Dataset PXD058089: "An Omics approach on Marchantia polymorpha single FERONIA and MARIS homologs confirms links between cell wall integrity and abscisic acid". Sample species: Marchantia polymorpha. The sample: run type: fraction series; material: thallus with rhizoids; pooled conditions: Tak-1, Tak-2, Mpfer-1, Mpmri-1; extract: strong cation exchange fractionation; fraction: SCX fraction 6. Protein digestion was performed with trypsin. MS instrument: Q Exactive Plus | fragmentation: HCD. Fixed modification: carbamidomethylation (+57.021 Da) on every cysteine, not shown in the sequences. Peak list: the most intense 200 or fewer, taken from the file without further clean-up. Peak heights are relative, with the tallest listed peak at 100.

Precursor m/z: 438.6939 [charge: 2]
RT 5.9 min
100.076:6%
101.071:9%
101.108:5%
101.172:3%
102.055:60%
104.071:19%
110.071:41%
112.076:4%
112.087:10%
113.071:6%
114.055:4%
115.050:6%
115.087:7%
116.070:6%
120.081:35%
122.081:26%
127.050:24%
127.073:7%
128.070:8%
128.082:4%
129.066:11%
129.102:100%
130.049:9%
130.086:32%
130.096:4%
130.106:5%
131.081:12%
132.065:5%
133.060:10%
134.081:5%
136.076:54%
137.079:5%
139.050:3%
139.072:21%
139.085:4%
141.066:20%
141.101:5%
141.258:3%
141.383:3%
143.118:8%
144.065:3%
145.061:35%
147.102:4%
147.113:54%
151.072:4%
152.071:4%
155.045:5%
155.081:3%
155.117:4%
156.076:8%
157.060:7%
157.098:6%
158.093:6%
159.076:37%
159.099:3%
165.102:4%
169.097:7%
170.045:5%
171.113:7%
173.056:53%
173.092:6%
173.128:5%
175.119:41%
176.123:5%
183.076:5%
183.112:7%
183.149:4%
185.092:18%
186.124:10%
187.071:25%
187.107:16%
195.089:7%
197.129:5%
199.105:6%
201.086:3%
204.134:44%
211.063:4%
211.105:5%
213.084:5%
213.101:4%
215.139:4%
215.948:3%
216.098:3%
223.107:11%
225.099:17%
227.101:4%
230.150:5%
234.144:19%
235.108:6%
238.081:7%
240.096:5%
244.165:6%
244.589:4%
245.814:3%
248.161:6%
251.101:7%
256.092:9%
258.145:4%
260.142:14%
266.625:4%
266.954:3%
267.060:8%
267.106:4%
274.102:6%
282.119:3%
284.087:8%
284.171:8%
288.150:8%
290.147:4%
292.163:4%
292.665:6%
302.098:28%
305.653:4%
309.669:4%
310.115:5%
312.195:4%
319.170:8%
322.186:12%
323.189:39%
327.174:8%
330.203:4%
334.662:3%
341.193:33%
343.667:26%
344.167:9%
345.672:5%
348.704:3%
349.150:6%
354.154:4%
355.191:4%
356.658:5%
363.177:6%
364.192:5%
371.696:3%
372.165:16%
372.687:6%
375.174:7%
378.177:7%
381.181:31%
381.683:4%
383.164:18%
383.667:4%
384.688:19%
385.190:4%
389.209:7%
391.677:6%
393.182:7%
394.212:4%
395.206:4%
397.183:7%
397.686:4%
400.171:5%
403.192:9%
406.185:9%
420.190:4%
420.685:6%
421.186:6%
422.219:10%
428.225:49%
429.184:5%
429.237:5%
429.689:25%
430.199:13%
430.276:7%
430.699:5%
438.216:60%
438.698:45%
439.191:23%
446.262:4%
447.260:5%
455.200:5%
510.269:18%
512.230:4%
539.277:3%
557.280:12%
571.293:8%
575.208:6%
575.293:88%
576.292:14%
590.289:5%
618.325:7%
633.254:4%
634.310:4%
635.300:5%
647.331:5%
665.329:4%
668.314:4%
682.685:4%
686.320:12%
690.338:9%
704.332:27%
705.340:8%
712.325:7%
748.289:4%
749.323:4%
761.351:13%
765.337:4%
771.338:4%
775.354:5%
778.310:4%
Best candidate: DGEFSHGK [near certain, 99%]
Modifications: none
Molecular formula: C37H53N11O14
Matched intensity: 42%
Bonds covered: 7 of 7
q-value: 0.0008
Observed mass: 875.373 Da
Peaks accounted for:
- y1-18, 129.102
- y5, 575.293
- imm. E, 102.055
- y1, 147.113
- b2, 173.056
- y4, 428.225
- parent^2, 438.698
- y2, 204.134
- imm. H, 110.071
- a2, 145.061
- imm. F, 120.081
- y3, 341.193
- y1-17, 130.086
- y7^2, 381.181
- b3, 302.098
- y6, 704.332
- y6-18^2, 343.667
- parent-18^2, 429.689
- internal-FSH, 372.165
- y2-17, 187.107
- y5 isotope, 576.292
- y7, 761.351
- y5-18, 557.280
- y6-18, 686.320
- y2-18, 186.124
- y6-18^2 isotope, 344.167
- y6 isotope, 705.340
- b3-18, 284.087
- y5^2, 288.150
- a3, 274.102
- internal-FSHG, 429.184
- b2-18, 155.045
- imm. K, 101.108
- internal-FSH-18, 354.154
- y7^2 isotope, 381.683
- internal-SHG, 282.119